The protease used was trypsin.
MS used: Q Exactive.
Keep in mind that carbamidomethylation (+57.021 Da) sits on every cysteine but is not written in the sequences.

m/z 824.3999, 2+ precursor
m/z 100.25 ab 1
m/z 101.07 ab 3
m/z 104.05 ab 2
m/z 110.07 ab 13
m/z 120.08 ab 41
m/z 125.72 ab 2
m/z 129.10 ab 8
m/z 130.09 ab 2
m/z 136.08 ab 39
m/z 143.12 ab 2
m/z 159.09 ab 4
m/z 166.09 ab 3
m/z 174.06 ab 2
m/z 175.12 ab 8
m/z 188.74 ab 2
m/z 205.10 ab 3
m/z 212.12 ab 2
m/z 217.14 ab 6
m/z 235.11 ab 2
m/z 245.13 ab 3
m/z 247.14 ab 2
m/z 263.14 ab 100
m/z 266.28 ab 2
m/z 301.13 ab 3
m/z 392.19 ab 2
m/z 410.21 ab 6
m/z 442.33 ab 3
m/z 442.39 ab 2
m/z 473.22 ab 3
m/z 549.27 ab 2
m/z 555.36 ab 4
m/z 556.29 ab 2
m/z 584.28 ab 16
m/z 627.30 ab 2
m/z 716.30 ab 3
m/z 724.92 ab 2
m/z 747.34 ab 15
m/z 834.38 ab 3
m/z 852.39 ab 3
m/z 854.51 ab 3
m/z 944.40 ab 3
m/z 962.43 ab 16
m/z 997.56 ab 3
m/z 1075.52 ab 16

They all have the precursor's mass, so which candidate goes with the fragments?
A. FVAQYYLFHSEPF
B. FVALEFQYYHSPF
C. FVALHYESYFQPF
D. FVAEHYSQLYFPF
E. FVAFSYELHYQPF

D
Per candidate, the matched b and y ions number 3 for A, 3 for B, 3 for C, 9 for D and 3 for E.

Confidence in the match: 99%
Identified fragments: imm Q = 101.07, imm H = 110.07, imm F = 120.08, imm Y = 136.08, y1 = 166.09, y2-H2O = 245.13, b2 = 247.14, y2 = 263.14, internal HY = 301.13, y3-H2O = 392.19, y3 = 410.21, a5 = 556.29, b5 = 584.28, b6 = 747.34, b7 = 834.38, b8 = 962.43, b9 = 1075.52